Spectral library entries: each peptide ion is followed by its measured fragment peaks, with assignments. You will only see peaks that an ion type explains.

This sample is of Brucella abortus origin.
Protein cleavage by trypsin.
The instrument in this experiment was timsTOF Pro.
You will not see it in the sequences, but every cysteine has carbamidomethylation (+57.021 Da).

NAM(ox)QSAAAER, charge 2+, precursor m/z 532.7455
304.160(120) "y2+"
333.118(91) "b3+"
440.202(149) "y8++"
446.239(217) "y4+"
517.271(91) "y5+"
548.217(67) "b5+"
586.304(57) "y6-H2O+"
604.304(1000) "y6+"
714.360(84) "y7-H2O+"
732.365(659) "y7+"
879.410(61) "y8+"
Probability correct: 99%

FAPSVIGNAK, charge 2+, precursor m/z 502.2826
243.109(18) "GNA internal"
315.165(114) "y3-NH3+"
332.192(98) "y3+"
384.222(19) "y8-H2O++"
384.718(21) "y8-NH3++"
389.216(362) "y4+"
397.245(47) "PSVI internal"
484.251(26) "b5-H2O+"
485.278(51) "y5-NH3+"
493.772(23) "precursor-NH3++"
568.310(99) "PSVIGN internal"
601.368(585) "y6+"
688.398(1000) "y7+"
767.442(57) "y8-H2O+"
768.430(57) "y8-NH3+"
785.451(833) "y8+"
856.492(405) "y9+"
Probability correct: 99%

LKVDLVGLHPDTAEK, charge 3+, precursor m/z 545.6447
323.241(77) "b3-H2O+"
329.185(172) "y3-H2O+"
399.192(116) "y7++"
448.249(114) "y4+"
533.786(75) "y10++"
590.318(126) "y11++"
647.834(280) "y12++"
660.323(1000) "y6+"
761.410(183) "y14++"
797.375(130) "y7+"
1393.736(493) "y13+"
Probability correct: 99%

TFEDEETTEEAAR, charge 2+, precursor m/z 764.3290
221.129(332) "a2+"
249.123(351) "b2+"
317.194(105) "y3+"
350.169(47) "a3+"
374.117(88) "EDE internal"
378.165(165) "b3+"
392.144(53) "FED internal"
446.238(258) "y4+"
475.179(29) "b4-H2O+"
493.195(340) "b4+"
557.271(62) "y5-H2O+"
575.278(317) "y5+"
594.245(72) "a5+"
604.227(110) "b5-H2O+"
622.241(191) "b5+"
631.261(58) "y11-H2O++"
640.272(65) "y11++"
676.327(495) "y6+"
704.794(53) "y12-H2O++"
723.283(32) "a6+"
733.267(104) "b6-H2O+"
751.276(99) "b6+"
755.321(110) "precursor-H2O++"
759.362(99) "y7-H2O+"
777.373(1000) "y7+"
834.309(39) "b7-H2O+"
852.328(91) "b7+"
906.415(445) "y8+"
1035.458(327) "y9+"
1064.406(33) "b9-H2O+"
1132.478(70) "y10-H2O+"
1150.483(542) "y10+"
1261.516(107) "y11-H2O+"
1279.529(145) "y11+"
1426.600(142) "y12+"
Probability correct: 99%